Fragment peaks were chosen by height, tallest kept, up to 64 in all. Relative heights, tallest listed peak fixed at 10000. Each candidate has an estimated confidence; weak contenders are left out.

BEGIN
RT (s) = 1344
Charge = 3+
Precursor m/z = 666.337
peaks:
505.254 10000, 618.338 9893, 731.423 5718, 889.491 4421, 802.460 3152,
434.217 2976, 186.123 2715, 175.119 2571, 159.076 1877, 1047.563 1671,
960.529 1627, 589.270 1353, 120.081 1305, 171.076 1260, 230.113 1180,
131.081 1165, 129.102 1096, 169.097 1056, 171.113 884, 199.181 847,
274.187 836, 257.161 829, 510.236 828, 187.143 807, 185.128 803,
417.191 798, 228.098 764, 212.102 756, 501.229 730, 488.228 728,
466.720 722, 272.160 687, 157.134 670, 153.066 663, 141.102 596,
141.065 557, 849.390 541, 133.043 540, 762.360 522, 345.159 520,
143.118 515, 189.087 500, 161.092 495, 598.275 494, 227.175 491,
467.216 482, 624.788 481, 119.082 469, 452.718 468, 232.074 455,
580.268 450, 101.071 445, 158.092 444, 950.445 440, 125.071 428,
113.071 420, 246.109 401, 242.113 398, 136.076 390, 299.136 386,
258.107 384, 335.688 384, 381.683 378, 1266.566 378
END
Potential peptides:
  LGVK[Carbamidomethyl]C[Carbamidomethyl]M[Oxidation]STSASALLAC[Carbamidomethyl]VR | likely
Identified fragments: {"131.081": "int. SA-CO", "133.043": "immonium C(cam)", "141.065": "int. SA-H2O", "143.118": "a2", "157.134": "int. AL-CO", "158.092": "y1-NH3", "159.076": "int. SA", "161.092": "int. ST-CO", "171.076": "int. ST-H2O", "171.113": "b2", "175.119": "y1", "185.128": "int. AL", "189.087": "int. ST", "199.181": "int. LL-CO", "212.102": "int. ASA-H2O", "227.175": "int. LL", "228.098": "int. SAS-H2O", "230.113": "int. ASA", "232.074": "int. AC[Carbamidomethyl]", "246.109": "int. SAS", "257.161": "y2-NH3", "272.160": "int. SAL", "274.187": "y2", "345.159": "int. LAC[Carbamidomethyl]", "381.683": "b6++", "417.191": "y3-NH3", "434.217": "y3", "466.720": "b8-H2O++", "467.216": "b8-NH3++", "488.228": "y4-NH3", "505.254": "y4", "510.236": "b9-H2O++", "589.270": "b11-H2O++", "598.275": "b11++", "618.338": "y5", "624.788": "b12-H2O++", "731.423": "y6", "762.360": "b6", "802.460": "y7", "849.390": "b7", "889.491": "y8", "950.445": "b8", "960.529": "y9", "1047.563": "y10"}

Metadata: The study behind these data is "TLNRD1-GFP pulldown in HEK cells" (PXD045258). This sample is of Homo sapiens origin. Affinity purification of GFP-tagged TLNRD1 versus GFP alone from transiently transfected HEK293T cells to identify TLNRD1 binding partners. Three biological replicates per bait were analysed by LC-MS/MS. Enzyme used for proteolysis: trypsin. Acquisition details: instrument Orbitrap Fusion Lumos, fragmentation HCD.